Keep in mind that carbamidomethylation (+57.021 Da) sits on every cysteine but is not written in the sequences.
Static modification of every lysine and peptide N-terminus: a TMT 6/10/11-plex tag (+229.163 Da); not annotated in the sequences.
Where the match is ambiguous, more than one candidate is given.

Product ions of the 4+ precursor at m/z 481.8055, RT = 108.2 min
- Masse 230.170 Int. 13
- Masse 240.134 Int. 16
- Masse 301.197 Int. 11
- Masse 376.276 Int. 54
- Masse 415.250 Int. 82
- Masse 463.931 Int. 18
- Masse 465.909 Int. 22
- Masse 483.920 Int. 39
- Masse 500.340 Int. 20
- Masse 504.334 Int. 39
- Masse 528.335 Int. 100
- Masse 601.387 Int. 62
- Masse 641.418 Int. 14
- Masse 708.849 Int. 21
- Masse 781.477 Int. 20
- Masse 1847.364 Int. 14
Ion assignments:
230.170	cleaved tag
301.197	y3^2
376.276	y1
415.250	b2
500.340	a3
504.334	y2
528.335	b3
601.387	y3
641.418	b4
781.477	b6-H2O
Peptide candidates:
1) ANLIASVLAQIPQK | fairly high
PTMs: only the fixed ones
Molecular formula: C82[13C]8H156N20[15N]2O23
Mass error: +0.3 ppm
Cleavages seen: 6 of 13
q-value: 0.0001
Protein: UDP-glucuronosyltransferase 2A3 (Ugt2a3, Q8BWQ1)
Residues: 321-334
Protein's organism: Mus musculus
Residues whose order the peaks leave open: A1-N2, A5-I11

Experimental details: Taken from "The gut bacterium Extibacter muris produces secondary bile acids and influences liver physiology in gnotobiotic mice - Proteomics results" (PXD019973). Organism of origin: Mus musculus. Mice were colonized from birth with the minimal microbiota Oligo-MM with or without Extibacter muris and fed a low-fat or high-fat diet for eight weeks. Liver proteomes were measured by TMT-labelled untargeted proteomics to assess the effect of E. muris colonization. Liver lysed in urea/CHAPS buffer, desalted, TMT-10-plex labelled; nano-UPLC (C18, 150 min gradient) on Q Exactive HF; search against mouse UniProt in ProteomeDiscoverer 2.2. Conditions of this sample: material: liver. The sample was digested using trypsin. Measured on Q Exactive HF.